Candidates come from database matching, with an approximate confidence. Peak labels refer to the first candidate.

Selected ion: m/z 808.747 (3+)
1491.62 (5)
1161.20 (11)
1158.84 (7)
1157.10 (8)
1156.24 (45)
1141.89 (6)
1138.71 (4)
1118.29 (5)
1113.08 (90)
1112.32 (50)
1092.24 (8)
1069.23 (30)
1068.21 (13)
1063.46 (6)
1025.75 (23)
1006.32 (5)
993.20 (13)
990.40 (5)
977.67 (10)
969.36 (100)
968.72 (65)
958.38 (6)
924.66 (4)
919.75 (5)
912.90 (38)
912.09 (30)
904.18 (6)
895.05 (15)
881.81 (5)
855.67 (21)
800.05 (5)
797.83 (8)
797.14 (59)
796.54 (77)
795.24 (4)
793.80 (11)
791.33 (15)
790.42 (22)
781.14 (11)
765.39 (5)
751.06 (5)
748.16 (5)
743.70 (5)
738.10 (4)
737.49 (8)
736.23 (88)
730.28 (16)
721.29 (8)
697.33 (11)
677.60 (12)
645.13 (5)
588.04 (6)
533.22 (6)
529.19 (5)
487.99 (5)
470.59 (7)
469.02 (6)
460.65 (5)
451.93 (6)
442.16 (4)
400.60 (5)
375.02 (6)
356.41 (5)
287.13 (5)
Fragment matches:
  533.22 y_10 2+
  797.83 y_15 2+
  855.67 y_16 2+ +D
  912.90 y_17 2+ +N
  969.36 y_18 2+ +L
  1025.75 y_19 2+ +L
  1069.23 y_20 2+ +S
  1112.32 y_21 2+ +S
  1156.24 y_22 2+ +S
  375.02 b_4
  730.28 b_14 2+
  529.19 y_5-H2O
  697.33 b_7-H2O
  721.29 b_14-H2O 2+ or b_14-NH3 2+
Top hit: ISSSLLNDVLMDAVAHNPTPSDK (0.99)
Mods: none
Matched intensity: 33%
Bonds covered: 10 of 22
Taxon: Trichococcus patagoniensis
Order taken from the database: V9-A13, A15-K23

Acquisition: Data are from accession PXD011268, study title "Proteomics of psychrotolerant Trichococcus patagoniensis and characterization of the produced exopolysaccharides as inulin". Species of origin: Trichococcus patagoniensis. The proteins had been digested by trypsin. MS2 spectra: CID, acquired on LTQ Orbitrap. Low-resolution MS/MS; allow 0.5 m/z on fragment masses.